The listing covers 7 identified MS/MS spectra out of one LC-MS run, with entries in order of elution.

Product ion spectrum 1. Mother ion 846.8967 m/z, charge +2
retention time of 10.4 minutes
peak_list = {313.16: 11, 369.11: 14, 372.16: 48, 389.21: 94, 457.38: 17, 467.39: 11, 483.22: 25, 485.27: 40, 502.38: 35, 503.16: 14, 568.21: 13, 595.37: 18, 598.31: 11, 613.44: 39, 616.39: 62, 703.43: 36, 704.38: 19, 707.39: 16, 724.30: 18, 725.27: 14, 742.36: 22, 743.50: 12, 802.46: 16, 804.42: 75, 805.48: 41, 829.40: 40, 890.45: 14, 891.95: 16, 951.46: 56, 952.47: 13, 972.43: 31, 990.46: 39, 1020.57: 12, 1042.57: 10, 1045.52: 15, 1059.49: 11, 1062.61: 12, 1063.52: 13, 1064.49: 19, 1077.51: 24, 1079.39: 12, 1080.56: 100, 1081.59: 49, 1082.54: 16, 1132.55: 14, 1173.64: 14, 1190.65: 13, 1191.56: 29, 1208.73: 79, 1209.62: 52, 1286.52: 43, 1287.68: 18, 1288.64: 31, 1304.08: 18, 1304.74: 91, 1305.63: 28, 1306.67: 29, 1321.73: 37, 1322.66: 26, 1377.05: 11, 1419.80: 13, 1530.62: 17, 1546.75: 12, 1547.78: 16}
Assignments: y3+ (389.21), y4+ (502.38), y5+ (616.39), y6+ (703.43), y7+ (804.42), y8+ (951.46), y9+ (1080.56), y10+ (1208.73), y11+ (1321.73), b5+ (372.16), b6+ (485.27), b7+ (613.44), b8+ (742.36), b10+ (990.46), b11+ (1077.51), b12+ (1191.56), b13+ (1304.74), b15+ (1546.75), y5-H2O+ (598.31), y9-H2O+ (1062.61), y9-NH3+ (1063.52), y10-H2O+ (1190.65), b7-H2O+ (595.37), b8-H2O+ (724.30), b10-H2O+ (972.43), b11-H2O+ (1059.49), b12-H2O+ (1173.64), a6+ (457.38), y8-H2O++ or b6-H2O+ (467.39), y6+ isotope (704.38), b8+ isotope (743.50), y7+ isotope (805.48), y8+ isotope (952.47), y9+ isotope (1081.59), y10+ isotope (1209.62), b13+ isotope (1305.63), y11+ isotope (1322.66)
Hits:
  GDGAALQEM[+15.9949]TSNINQK: 0.99
Formula: C67H113N21O28S
Calculated mass: 1691.7785 Da
Bond coverage: 10 of 15
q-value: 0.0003
Measured neutral mass: 1691.779 Da
Order not shown by the fragments: G1-A5, N14-Q15

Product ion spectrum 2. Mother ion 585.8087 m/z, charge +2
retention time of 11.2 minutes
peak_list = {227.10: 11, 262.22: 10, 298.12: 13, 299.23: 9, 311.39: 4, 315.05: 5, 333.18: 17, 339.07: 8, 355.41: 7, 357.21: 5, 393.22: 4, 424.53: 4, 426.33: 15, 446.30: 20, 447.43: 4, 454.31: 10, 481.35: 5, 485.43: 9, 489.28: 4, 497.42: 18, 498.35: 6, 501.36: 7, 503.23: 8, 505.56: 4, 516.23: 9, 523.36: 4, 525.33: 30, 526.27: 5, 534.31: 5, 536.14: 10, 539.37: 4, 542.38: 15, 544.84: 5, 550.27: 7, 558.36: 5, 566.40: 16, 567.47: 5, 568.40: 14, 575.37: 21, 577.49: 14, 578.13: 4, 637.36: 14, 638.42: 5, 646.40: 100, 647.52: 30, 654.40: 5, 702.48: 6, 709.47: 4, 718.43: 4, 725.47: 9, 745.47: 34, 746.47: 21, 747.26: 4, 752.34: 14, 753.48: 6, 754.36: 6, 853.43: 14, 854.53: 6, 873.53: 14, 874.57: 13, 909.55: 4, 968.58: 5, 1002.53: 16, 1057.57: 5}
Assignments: y2+ (262.22), y3+ (333.18), y4+ (446.30), y5+ (575.37), y6+ (646.40), y7+ (745.47), y8+ (873.53), y9+ (1002.53), b3+ (298.12), b4+ (426.33), b5+ (525.33), b7+ (725.47), b9+ (909.55), y5-NH3+ (558.36), a6+ (568.40), a10+ (968.58), y4+ isotope (447.43), b5+ isotope (526.27), y6+ isotope (647.52), y7+ isotope (746.47)
Hits:
  APEQVAEIASR: 0.99
Formula: C49H83N15O18
Calculated mass: 1169.6041 Da
Bond coverage: 8 of 10
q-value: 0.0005
Measured neutral mass: 1169.603 Da
Order not shown by the fragments: A1-P2, S10-R11

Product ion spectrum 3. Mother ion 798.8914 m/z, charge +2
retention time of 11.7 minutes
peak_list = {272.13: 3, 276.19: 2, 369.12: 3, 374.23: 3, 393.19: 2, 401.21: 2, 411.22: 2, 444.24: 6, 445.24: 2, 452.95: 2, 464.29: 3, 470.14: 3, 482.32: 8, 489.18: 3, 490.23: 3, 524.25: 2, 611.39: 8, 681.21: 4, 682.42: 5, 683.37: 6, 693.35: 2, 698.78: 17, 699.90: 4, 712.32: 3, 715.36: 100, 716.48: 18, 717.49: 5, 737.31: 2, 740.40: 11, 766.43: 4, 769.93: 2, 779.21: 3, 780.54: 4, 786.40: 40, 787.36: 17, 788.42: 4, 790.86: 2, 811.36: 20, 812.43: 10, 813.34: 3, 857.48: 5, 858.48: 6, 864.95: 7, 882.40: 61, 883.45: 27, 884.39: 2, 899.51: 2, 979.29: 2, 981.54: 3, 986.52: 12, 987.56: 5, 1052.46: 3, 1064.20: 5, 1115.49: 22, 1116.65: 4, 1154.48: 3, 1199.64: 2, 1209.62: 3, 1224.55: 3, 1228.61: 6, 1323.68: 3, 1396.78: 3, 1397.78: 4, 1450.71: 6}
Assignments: y3+ (374.23), y4+ (489.18), y6+ (715.36), y7+ (786.40), y8+ (857.48), y9+ (986.52), y10+ (1115.49), y11+ (1228.61), y13+ (1396.78), y13++ (698.78), b4+ (369.12), b5+ (482.32), b6+ (611.39), b7+ (740.40), b8+ (811.36), b9+ (882.40), b14+ (1450.71), b5-H2O+ (464.29), y6+ isotope (716.48), y7+ isotope (787.36), b8+ isotope (812.43), b9+ isotope (883.45), y9+ isotope (987.56), y10+ isotope (1116.65)
Hits:
  AEPALEEAAPEDVQK: 0.99
Formula: C68H109N17O27
Calculated mass: 1595.7679 Da
Bond coverage: 10 of 14
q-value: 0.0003
Measured neutral mass: 1595.768 Da
Order not shown by the fragments: A1-E2, P3-A4, P10-E11, V13-Q14

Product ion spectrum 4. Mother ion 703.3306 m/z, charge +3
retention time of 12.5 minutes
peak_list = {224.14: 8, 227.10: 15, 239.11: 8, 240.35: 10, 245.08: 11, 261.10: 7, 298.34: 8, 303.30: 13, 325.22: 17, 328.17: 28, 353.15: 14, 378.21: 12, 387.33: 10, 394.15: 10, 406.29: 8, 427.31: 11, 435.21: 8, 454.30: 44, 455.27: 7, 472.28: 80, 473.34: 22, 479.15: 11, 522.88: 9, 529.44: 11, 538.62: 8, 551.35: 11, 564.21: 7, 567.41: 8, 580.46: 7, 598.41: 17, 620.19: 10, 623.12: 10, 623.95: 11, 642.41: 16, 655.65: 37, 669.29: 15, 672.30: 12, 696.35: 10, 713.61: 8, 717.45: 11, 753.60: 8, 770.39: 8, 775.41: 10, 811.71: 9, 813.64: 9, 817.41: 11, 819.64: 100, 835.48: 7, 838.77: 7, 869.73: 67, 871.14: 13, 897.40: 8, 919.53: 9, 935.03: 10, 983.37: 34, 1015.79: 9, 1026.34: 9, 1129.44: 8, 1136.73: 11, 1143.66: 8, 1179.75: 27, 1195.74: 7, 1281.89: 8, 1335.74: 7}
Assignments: y2+ (303.30), y8+ (919.53), y14++ (770.39), y16++ (869.73), y18+++ (655.65), y19++ (1026.34), b5+ (472.28), b17++ (838.77), b3-H2O+ (224.14), b4-H2O+ (353.15), b5-H2O+ (454.30), b14-H2O++ (672.30), b5-H2O+ isotope (455.27), b5+ isotope (473.34)
Hits:
  GSPETPATDVFSATEEGEKR: 0.90
Formula: C88H138N24O36
Calculated mass: 2106.9706 Da
Bond coverage: 8 of 19
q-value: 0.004
Measured neutral mass: 2106.970 Da
Order not shown by the fragments: P3-E4, A7-S12, A13-G17, K19-R20

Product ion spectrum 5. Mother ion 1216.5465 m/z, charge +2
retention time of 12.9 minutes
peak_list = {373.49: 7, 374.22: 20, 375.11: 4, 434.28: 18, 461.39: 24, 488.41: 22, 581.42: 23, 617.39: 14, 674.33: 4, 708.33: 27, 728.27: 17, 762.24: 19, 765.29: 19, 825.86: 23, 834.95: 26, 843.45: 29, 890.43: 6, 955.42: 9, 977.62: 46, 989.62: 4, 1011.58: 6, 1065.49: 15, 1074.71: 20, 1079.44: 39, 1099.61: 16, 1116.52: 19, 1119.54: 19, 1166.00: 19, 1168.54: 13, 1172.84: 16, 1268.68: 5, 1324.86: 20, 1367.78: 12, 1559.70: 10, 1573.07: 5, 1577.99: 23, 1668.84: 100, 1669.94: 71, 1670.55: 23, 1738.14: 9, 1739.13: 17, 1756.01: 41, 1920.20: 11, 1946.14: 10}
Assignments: y4+ (374.22), y5+ (488.41), y6+ (617.39), y10+ (977.62), y14+ (1367.78), y17+ (1668.84), y17++ (834.95), y18+ (1756.01), b10+ (1065.49), y22-H2O++ (1099.61), b8-H2O+ (843.45), a4+ (373.49), y4+ isotope (375.11), y17+ isotope (1669.94)
Hits:
  ESSPLYSPGFSDSTSATTENAAGR: 0.90
Formula: C101H154N28O42
Calculated mass: 2431.0775 Da
Bond coverage: 7 of 23
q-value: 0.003
Measured neutral mass: 2431.078 Da
Order not shown by the fragments: E1-Y6, P8-F10, S11-T14, S15-T18, A21-R24

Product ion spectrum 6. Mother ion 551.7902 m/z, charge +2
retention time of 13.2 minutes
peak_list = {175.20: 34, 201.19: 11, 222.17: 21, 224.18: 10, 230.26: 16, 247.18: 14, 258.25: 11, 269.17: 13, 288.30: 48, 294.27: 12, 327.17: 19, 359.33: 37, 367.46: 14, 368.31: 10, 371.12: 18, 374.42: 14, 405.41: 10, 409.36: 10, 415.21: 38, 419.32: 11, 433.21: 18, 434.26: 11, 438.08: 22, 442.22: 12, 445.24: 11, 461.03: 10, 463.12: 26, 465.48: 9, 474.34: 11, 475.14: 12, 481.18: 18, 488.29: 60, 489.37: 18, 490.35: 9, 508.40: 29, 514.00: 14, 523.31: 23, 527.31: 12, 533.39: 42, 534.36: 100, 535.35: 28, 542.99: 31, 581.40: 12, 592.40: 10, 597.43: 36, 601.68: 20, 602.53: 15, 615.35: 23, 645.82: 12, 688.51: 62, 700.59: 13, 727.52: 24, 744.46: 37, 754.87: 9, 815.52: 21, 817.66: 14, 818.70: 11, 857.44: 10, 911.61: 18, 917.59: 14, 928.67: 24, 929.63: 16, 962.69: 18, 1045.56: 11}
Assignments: y1+ (175.20), y2+ (288.30), y3+ (359.33), y4+ (488.29), y6+ (688.51), y7+ (817.66), y7++ (409.36), y9+ (1045.56), b4+ (415.21), b6+ (615.35), b7+ (744.46), b8+ (815.52), b9+ (928.67), b6-H2O+ (597.43), a3+ (258.25), a5+ (474.34), parent-H2O++ (542.99), y4+ isotope (489.37), b9+ isotope (929.63)
Hits:
  GDLESIEAIR: 0.99
Formula: C46H79N13O18
Calculated mass: 1101.5666 Da
Bond coverage: 7 of 9
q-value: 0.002
Measured neutral mass: 1101.566 Da
Order not shown by the fragments: D2-L3, S5-I6

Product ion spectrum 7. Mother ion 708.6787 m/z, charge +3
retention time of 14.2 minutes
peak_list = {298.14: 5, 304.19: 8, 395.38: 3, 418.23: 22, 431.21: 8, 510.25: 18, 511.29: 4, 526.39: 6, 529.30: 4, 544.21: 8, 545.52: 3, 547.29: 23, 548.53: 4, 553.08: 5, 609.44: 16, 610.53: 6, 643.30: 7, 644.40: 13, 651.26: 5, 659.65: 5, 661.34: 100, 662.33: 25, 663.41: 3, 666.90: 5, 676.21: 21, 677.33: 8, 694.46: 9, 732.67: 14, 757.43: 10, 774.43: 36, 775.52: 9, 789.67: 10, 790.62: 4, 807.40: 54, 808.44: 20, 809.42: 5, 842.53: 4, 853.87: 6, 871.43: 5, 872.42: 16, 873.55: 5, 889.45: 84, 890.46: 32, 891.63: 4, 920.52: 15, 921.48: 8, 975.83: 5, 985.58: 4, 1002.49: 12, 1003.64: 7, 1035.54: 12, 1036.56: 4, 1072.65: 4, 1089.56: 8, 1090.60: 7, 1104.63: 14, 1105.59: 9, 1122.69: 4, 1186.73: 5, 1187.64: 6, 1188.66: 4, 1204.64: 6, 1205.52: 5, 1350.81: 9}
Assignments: y2+ (304.19), y3+ (418.23), y4+ (547.29), y5+ (661.34), y6+ (774.43), y7+ (889.45), y8+ (1002.49), y9+ (1089.56), y9++ (545.52), y10+ (1204.64), b5+ (510.25), b7+ (694.46), b8+ (807.40), b9+ (920.52), b10+ (1035.54), b11+ (1122.69), b13+ (1350.81), b14++ (732.67), b15++ (789.67), b16++ (853.87), y4-H2O+ (529.30), y5-H2O+ (643.30), y5-NH3+ (644.40), y6-NH3+ (757.43), y7-H2O+ (871.43), y7-NH3+ (872.42), b11-H2O+ (1104.63), b12-H2O++ (609.44), b13-H2O++ (666.90), b13++ or b7-H2O+ (676.21), b5+ isotope (511.29), y5+ isotope (662.33), y6+ isotope (775.52), b8+ isotope (808.44), y7-NH3+ isotope (873.55), y7+ isotope (890.46), b9+ isotope (921.48), y8+ isotope (1003.64), b10+ isotope (1036.56), b11-H2O+ isotope (1105.59), y10+ isotope (1205.52)
Hits:
  HAVSDPSILDSLDLNENER: 0.99
Formula: C88H142N26O35
Calculated mass: 2123.0131 Da
Bond coverage: 12 of 18
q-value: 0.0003
Measured neutral mass: 2123.014 Da
Order not shown by the fragments: H1-D5, P6-S7, E18-R19

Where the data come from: enzyme=trypsin. Mass spectrometer used: LTQ Orbitrap Elite. Fragments were measured at unit resolution, so match them within 0.5 m/z.